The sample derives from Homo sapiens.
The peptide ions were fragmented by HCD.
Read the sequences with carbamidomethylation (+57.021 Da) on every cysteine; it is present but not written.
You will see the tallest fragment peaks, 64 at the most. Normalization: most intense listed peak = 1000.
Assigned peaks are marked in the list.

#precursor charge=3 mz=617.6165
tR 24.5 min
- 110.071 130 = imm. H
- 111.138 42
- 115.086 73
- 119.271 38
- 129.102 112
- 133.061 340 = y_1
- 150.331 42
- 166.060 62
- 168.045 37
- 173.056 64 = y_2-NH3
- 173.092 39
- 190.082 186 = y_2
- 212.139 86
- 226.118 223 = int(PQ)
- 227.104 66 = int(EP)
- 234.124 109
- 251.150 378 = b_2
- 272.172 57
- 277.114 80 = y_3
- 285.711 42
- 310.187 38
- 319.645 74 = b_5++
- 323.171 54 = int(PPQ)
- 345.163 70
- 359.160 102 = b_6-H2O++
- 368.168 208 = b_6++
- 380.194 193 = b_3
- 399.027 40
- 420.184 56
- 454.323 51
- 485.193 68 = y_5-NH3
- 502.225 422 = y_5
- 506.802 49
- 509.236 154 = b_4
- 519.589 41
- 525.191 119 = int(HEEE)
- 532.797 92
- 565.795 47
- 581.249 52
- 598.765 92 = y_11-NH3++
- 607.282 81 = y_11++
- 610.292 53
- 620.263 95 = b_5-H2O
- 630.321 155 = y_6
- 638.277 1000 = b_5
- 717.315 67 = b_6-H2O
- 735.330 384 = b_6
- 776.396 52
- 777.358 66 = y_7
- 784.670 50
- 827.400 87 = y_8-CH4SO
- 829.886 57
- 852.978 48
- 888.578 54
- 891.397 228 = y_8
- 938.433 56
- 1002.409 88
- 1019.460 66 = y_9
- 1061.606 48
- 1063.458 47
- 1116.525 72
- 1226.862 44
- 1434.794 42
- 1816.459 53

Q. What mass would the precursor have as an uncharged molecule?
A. The calculation (m/z − 1.00728) × 3 returns 1849.828 Da.

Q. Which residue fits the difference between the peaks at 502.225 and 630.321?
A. Subtraction gives 128.096, which matches the residue mass of lysine (K) (128.095).

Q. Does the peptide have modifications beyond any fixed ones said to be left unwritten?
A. Yes, it has oxidation on M10.

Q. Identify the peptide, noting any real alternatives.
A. LHEEEPPQNM(+15.99)KPQSGN
P(correct): 0.99

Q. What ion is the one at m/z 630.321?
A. Identity of m/z 630.321: y_6 - the last 6 residues (KPQSGN), charge 1+.

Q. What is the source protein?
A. Eukaryotic translation initiation factor 2A (EIF2A, Q9BY44), residues 461 to 476.